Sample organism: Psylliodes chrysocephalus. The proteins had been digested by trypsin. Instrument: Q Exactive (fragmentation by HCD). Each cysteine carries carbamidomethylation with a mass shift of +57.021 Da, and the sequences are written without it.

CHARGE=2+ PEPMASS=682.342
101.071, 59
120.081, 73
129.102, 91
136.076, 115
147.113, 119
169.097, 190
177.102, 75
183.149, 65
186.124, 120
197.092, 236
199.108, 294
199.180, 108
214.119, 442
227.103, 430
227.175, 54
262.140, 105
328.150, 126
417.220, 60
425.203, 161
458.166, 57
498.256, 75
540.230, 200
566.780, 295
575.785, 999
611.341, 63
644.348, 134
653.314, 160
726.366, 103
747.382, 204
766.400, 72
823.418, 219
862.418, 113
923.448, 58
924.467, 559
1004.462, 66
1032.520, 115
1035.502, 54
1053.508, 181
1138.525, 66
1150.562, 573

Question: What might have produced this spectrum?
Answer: VNPETGLIDYDK 0.99

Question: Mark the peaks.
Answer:
| m/z | ion |
|---|---|
| 147.113 | y1 |
| 262.140 | y2 |
| 425.203 | y3 |
| 540.230 | y4 |
| 653.314 | y5 |
| 766.400 | y6 |
| 823.418 | y7 |
| 924.467 | y8 |
| 1053.508 | y9 |
| 1150.562 | y10 |
| 575.785 | y10²⁺ |
| 214.119 | b2 |
| 129.102 | y1-H2O |
| 1035.502 | y9-H2O |
| 566.780 | y10-H2O²⁺ |
| 197.092 | b2-NH3 |
| 186.124 | a2 |
| 199.108 | internal PE-CO |
| 199.180 | internal LI-CO |
| 227.103 | internal PE |
| 227.175 | internal LI |
| 328.150 | internal PET |
| 498.256 | internal PETGL |
| 611.341 | internal PETGLI |
| 136.076 | imm(Y) |